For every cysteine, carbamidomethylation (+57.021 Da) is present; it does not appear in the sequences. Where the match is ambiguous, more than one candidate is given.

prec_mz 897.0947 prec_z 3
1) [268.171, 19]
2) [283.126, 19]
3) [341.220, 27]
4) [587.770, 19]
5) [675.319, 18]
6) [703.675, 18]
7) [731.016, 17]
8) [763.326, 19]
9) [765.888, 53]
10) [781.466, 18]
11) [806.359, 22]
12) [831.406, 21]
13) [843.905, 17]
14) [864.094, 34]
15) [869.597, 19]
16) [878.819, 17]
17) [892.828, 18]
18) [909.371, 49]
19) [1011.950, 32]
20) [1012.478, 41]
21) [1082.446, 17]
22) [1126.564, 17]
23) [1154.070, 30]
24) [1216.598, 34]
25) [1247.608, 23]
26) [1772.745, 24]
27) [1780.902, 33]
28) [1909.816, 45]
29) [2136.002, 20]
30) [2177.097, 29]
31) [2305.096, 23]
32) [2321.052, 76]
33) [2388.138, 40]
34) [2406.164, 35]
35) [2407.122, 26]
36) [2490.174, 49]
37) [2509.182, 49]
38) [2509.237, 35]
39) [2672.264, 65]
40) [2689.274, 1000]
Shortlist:
1. TPGIWLLHCHVTDHIHAGMETTY (0.75)
Observed mass: 2688.262 Da
Marked peaks:
283.13,y2+
765.89,b13++
781.47,b7+
806.36,y14++
909.37,y8+
1780.90,b15+
2321.05,y19+
2407.12,b21+
2490.17,b22-H2O+

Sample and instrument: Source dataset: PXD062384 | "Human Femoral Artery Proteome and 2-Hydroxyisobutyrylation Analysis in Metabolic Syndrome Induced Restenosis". This sample is of Homo sapiens origin. For digestion, trypsin was used. Acquisition was done on timsTOF Pro. Where isotope peaks gave a fragment's charge, it was converted to its singly charged m/z.